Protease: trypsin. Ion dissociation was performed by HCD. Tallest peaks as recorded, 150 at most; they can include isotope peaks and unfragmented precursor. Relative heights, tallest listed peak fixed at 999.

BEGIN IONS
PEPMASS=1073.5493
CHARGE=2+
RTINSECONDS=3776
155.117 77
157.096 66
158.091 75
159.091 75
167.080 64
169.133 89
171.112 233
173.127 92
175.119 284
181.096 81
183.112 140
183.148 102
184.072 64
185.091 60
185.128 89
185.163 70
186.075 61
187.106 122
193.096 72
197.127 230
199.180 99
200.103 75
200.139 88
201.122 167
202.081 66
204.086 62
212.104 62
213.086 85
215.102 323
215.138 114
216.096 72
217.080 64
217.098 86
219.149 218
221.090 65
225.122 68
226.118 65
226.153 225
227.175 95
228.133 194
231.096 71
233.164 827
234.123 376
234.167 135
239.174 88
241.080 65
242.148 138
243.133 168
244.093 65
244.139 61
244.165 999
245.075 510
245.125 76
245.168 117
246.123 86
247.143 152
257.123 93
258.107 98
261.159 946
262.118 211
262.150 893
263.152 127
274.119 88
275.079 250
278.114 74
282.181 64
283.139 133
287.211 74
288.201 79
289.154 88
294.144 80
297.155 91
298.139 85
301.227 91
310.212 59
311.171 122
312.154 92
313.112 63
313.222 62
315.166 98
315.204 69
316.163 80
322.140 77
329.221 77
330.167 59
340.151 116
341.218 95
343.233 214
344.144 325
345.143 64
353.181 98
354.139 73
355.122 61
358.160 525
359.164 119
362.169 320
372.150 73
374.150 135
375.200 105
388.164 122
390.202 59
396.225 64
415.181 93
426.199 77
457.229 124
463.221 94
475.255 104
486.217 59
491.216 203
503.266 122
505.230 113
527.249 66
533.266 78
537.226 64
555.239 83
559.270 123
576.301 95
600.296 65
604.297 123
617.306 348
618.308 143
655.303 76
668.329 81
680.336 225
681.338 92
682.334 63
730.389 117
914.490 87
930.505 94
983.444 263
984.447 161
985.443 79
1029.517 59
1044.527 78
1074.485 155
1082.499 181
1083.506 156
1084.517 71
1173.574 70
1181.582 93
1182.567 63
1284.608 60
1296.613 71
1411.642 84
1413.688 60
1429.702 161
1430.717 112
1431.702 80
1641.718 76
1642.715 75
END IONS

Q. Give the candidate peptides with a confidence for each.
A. IFVDELGAQENSLINC(+57.02)VPK 99%

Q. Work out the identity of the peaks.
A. y2-H2O = 226.153 | a2 = 233.164 | a2 13C = 234.167 | internal LGA = 242.148 | y2 = 244.165 | y2 13C = 245.168 | internal GAQ = 257.123 | b2 = 261.159 | internal NSL-H2O = 297.155 | internal NSL = 315.166 | internal DEL-H2O = 340.151 | internal LIN = 341.218 | y3 = 343.233 | internal VDE = 344.144 | internal QEN-H2O = 354.139 | internal DEL = 358.160 | internal DEL 13C = 359.164 | internal FVD = 362.169 | internal QEN = 372.150 | internal NC(+57.02)V = 374.150 | internal INC(+57.02) = 388.164 | internal DELG = 415.181 | internal VDEL = 457.229 | b4 = 475.255 | internal FVDE = 491.216 | y4 = 503.266 | a5 = 576.301 | b5 = 604.297 | y5 = 617.306 | y5 13C = 618.308 | y6 = 730.389 | y8 = 930.505 | y13 = 1429.702 | y13 13C = 1430.717

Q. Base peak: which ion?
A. Identity of m/z 244.165: y2 - the last 2 residues (PK), charge 1+.